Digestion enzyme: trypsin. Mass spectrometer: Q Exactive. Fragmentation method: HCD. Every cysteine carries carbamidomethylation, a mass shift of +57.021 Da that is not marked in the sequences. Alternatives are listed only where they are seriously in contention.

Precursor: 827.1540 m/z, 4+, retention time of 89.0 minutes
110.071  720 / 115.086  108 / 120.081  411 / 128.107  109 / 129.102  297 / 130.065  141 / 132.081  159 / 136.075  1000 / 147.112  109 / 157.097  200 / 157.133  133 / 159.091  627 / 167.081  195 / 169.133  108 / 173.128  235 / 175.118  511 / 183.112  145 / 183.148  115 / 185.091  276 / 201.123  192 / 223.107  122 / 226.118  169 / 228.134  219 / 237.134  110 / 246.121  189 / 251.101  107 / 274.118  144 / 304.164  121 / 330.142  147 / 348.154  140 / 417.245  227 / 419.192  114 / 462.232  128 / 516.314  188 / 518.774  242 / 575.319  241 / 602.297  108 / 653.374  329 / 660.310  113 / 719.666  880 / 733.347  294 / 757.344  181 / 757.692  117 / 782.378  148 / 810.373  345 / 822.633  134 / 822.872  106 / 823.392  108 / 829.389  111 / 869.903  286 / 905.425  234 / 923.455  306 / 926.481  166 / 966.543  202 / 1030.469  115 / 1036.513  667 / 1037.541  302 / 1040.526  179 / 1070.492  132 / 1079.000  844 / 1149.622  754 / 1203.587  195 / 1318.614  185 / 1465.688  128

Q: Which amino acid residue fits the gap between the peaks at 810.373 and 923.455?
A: Taking the difference yields 113.082, in agreement with leucine or isoleucine (L/I), residue mass 113.084.

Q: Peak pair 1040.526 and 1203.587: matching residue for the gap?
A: Gap 163.061: tyrosine (Y), residue mass 163.063.

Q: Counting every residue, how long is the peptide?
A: 27 amino acid residues.

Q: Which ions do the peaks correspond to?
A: 136.08 -> Imm-Y | 719.67 -> y17+++ | 1079.00 -> y17++ | 1149.62 -> b10 | 110.07 -> Imm-H | 159.09 -> Imm-W | 175.12 -> y1 | 120.08 -> Imm-F | 810.37 -> b7 | 653.37 -> y5 | 923.46 -> b8 | 733.35 -> y11++ | 869.90 -> y13++ | 185.09 -> PS internal | 518.77 -> b9++ | 575.32 -> b10++ | 173.13 -> a2 | 905.43 -> y14++ | 417.25 -> y3 | 157.10 -> PS-CO internal | 167.08 -> PS-H2O internal | 1203.59 -> y9 | 201.12 -> b2 | 246.12 -> SW-CO internal | 516.31 -> y4 | 1318.61 -> y10 | 1040.53 -> y8 | 926.48 -> y7 | 782.38 -> a7 | 330.14 -> PSY-H2O internal | 183.11 -> b2-H2O | 274.12 -> SW internal | 348.15 -> PSY internal | 1070.49 -> y17-NH3++ | 1465.69 -> y11 | 462.23 -> b8++ | 223.11 -> SY-CO internal | 304.16 -> y2 | 1030.47 -> y16++ | 419.19 -> PSYA internal | 237.13 -> HV internal | 602.30 -> y9++ | 251.10 -> SY internal

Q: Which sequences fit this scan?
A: VTEQTNHIIIPSYASWFDYNCIHVIER (very high)

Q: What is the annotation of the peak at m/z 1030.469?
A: That's y16++ at m/z 1030.469, in other words the last 16 residues (SYASWFDYNCIHVIER), charge 2+.

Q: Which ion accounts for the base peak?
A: m/z 136.075: Imm-Y, the immonium ion of tyrosine.